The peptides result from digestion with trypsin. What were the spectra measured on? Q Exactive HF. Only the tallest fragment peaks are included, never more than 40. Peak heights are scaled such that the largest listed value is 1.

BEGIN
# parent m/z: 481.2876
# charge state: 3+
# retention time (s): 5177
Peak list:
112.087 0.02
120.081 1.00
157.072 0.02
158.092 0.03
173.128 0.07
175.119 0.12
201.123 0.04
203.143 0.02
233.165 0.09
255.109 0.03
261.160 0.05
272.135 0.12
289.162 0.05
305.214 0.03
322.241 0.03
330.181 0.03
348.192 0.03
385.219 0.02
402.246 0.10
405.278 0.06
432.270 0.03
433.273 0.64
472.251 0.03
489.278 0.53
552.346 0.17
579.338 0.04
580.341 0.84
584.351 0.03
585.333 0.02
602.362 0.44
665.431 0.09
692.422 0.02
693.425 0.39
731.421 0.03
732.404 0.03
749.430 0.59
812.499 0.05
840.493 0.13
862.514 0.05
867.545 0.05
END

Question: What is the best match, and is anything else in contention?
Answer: [TMTpro]-QFLFLSINR
Assignment confidence: 0.99

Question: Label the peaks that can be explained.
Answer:
y1 175.119
y2 289.162
y3 402.246
y4 489.278
y5 602.362
y6 749.430
y7 862.514
b1 433.273
b2 580.341
b3 693.425
b4 840.493
y1-17 158.092
y2-17 272.135
y3-17 385.219
y4-17 472.251
y5-18 584.351
y5-17 585.333
y6-18 731.421
y6-17 732.404
a1 405.278
a2 552.346
a3 665.431
a4 812.499
internal LS-28 173.128
internal LS 201.123
internal FL-28 233.165
internal FL 261.160
internal FLS-18 330.181
internal FLS 348.192
immonium R-17 112.087
immonium F 120.081
cleaved tag 305.214